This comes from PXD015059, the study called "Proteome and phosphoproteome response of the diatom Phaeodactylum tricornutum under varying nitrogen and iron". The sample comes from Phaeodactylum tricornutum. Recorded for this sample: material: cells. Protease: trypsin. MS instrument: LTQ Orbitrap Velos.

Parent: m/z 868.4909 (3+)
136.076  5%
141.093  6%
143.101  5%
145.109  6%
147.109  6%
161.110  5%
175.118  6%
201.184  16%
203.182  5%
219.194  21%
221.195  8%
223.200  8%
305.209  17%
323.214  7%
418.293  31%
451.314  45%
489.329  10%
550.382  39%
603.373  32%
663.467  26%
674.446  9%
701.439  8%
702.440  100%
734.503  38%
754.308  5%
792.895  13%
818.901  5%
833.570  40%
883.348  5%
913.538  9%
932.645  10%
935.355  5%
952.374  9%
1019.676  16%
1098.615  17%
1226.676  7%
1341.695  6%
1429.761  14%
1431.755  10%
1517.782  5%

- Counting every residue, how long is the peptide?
  Its length is 19 residues.

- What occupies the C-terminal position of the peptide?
  K = lysine.

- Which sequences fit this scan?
  [+304.2054]-IANVPNGQQDNESVVALVK[+304.2054]
P(correct): 0.99

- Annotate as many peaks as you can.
  305.209 is intact tag, 418.293 is b1+, 451.314 is y1+, 489.329 is b2+, 550.382 is y2+, 603.373 is b3+, 663.467 is y3+, 674.446 is a4+, 702.440 is b4+, 734.503 is y4+, 833.570 is y5+, 913.538 is b6+, 932.645 is y6+, 1019.676 is y7+, 1098.615 is b8+, 1226.676 is b9+, 1341.695 is b10+

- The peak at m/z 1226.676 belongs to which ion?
  m/z 1226.676 represents b9+, namely the first 9 residues (IANVPNGQQ), charge 1+.

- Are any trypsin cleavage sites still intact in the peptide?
  Count: 0.

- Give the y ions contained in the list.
  y1, y2, y3, y4, y5, y6 and y7.